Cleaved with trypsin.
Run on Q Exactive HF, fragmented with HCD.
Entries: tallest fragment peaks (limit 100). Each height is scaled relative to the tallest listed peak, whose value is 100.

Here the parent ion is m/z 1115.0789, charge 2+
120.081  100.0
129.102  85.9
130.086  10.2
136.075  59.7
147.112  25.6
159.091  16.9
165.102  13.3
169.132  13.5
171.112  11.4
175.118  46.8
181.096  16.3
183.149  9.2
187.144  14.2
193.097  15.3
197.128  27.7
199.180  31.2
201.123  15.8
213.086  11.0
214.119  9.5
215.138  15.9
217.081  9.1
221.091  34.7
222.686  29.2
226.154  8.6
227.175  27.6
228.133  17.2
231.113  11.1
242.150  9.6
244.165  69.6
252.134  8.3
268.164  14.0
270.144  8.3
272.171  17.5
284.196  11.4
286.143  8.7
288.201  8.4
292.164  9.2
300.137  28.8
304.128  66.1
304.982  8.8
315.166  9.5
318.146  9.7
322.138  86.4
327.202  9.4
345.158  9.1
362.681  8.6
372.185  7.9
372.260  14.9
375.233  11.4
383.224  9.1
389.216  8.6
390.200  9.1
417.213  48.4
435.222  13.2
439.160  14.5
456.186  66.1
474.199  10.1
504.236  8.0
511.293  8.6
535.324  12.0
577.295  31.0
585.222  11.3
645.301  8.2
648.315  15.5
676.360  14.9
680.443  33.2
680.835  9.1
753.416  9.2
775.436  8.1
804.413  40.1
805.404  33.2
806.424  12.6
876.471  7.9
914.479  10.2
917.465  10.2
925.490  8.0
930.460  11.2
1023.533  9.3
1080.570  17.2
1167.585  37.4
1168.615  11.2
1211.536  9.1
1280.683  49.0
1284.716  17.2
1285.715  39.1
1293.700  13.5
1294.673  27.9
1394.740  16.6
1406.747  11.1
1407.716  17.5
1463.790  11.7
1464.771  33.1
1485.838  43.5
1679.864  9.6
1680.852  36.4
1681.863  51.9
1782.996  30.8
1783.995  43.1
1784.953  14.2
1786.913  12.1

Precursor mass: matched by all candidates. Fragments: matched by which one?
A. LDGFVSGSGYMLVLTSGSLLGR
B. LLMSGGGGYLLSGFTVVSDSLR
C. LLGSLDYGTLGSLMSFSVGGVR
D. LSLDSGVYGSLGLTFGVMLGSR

Option B, LLMSGGGGYLLSGFTVVSDSLR. Matched b and y ions stand at 2 for A, 13 for B, 3 for C and 4 for D.

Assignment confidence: high, 99%
Annotated peaks:
120.081 → imm F
136.075 → imm Y
175.118 → y1
199.180 → a2
227.175 → b2
288.201 → y2
375.233 → y3
577.295 → y5
676.360 → y6
775.436 → y7
876.471 → y8
1023.533 → y9
1080.570 → y10
1167.585 → y11
1280.683 → y12
1784.953 → y18